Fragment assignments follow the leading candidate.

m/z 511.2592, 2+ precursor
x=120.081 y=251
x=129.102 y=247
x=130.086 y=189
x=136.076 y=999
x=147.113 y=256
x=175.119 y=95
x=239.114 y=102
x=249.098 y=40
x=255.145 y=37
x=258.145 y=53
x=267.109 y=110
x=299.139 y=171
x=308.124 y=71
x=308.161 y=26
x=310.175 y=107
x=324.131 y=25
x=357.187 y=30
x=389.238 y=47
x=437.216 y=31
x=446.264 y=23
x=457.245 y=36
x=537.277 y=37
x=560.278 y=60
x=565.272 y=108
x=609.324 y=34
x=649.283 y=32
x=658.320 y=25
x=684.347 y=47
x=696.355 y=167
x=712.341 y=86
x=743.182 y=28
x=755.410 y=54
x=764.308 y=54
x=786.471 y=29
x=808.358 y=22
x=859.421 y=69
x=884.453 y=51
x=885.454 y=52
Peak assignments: 147.113 -> y1+ | 310.175 -> y2+ | 457.245 -> y3+ | 755.410 -> y7+ | 884.453 -> y8+ | 267.109 -> b2+ | 324.131 -> b3+ | 437.216 -> b4+ | 565.272 -> b6+ | 712.341 -> b7+ | 129.102 -> y1-H2O+ | 130.086 -> y1-NH3+ | 249.098 -> b2-H2O+ | 239.114 -> a2+ | 537.277 -> a6+ | 684.347 -> a7+ | 120.081 -> Imm-F | 136.076 -> Imm-Y | 885.454 -> y8+ 13C
Peptide: HEGLGAFYK, near certain, 99%
Share of listed intensity explained: 73%; Bond coverage: 7 of 8; Taxon: Homo sapiens; Order not shown by the fragments: G5-A6

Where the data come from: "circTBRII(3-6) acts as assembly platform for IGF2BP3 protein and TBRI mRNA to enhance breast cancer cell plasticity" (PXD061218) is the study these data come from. Derived from Homo sapiens. Digestion of the proteins employed trypsin. Which instrument and fragmentation? Orbitrap Exploris 480 and HCD.